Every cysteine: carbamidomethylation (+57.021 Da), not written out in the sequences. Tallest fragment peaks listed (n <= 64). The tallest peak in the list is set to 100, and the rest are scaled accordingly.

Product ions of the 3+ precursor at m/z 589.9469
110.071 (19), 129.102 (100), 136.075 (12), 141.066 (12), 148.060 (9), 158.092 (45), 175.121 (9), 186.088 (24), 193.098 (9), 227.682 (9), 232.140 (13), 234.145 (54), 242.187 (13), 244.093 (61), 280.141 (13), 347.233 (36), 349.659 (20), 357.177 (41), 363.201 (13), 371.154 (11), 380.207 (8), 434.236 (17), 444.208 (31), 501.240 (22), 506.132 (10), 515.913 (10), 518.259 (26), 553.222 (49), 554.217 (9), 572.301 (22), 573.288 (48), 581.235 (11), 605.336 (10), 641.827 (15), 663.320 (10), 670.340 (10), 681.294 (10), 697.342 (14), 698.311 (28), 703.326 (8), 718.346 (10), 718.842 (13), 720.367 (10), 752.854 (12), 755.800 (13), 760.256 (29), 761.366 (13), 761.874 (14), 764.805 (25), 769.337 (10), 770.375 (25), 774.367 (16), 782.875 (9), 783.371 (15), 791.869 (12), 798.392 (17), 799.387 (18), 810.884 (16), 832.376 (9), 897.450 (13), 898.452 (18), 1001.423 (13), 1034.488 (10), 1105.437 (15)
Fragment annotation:
y1 +R: 175.12
y3 +ST: 363.20
y4 +A: 434.24
y5 +K[+43.0058]: 605.34
y6 +D: 720.37
y9 +DQA: 1034.49
y11²⁺ +YK: 663.32
y13²⁺ +EQ: 791.87
b2 +NA: 186.09
b12²⁺: 703.33
y7-NH3: 774.37
y10-NH3²⁺: 573.29
y12-H2O²⁺: 718.35
y12-NH3²⁺: 718.84
y13-H2O²⁺: 782.88
y13-NH3²⁺: 783.37
a2: 158.09
immonium Y: 136.08
Likeliest peptide: NAEQYKDQADK[+43.0058]ASTR
P(correct): 0.90
Modified residues: carbamylation on K11
Elemental formula: C71H114N24O29
From protein: Myosin-9 (MYH9, P35579)
Organism: Homo sapiens
Neutral mass: 1766.819 Da

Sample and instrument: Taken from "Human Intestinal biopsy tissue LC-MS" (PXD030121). The sample was obtained from Homo sapiens. Digestion enzyme: trypsin. Acquisition details: instrument Orbitrap Exploris 480, fragmentation HCD.